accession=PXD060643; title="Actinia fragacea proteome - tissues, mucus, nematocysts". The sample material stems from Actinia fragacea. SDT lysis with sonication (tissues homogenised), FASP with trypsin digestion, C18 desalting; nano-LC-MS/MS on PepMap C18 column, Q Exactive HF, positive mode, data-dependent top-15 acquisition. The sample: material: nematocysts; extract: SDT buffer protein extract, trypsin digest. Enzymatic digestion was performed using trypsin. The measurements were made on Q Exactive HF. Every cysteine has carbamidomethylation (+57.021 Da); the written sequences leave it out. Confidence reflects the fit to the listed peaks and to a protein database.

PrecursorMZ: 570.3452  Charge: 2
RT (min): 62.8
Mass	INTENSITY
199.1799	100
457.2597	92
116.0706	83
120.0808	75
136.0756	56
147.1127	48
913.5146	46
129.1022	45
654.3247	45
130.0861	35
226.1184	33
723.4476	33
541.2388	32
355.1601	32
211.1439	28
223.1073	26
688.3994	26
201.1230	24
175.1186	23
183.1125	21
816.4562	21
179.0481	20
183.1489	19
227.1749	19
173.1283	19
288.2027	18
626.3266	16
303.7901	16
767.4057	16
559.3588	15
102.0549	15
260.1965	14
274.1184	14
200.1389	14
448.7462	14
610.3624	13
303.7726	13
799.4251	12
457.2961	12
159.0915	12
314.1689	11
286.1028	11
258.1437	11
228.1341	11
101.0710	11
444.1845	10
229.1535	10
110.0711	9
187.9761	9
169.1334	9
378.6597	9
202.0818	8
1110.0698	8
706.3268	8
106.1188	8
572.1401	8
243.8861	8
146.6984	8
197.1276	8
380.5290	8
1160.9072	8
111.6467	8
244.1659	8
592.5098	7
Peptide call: LIPQEWIIK
Certainty: 0.99
Modifications: none | Molecular formula: C56H90N12O13 | Theoretical neutral mass: 1138.6750 Da | Backbone bonds with an ion: 7 of 8 | Protein match: Adipocyte plasma membrane-associated protein-like (LOC116306351, A0A6P8IXU7) | Neutral mass: 1138.676 Da | Order taken from the database: none
What each peak is: 147.1127 (y1) | 260.1965 (y2) | 559.3588 (y4) | 688.3994 (y5) | 816.4562 (y6) | 913.5146 (y7) | 457.2597 (y7++) | 227.1749 (b2) | 767.4057 (b6) | 129.1022 (y1-H2O) | 130.0861 (y1-NH3) | 799.4251 (y6-NH3) | 448.7462 (y7-NH3++) | 199.1799 (a2) | 355.1601 (int. PQE) | 444.1845 (int. QEW) | 541.2388 (int. PQEW) | 654.3247 (int. PQEWI) | 101.0710 (imm. Q) | 102.0549 (imm. E) | 159.0915 (imm. W)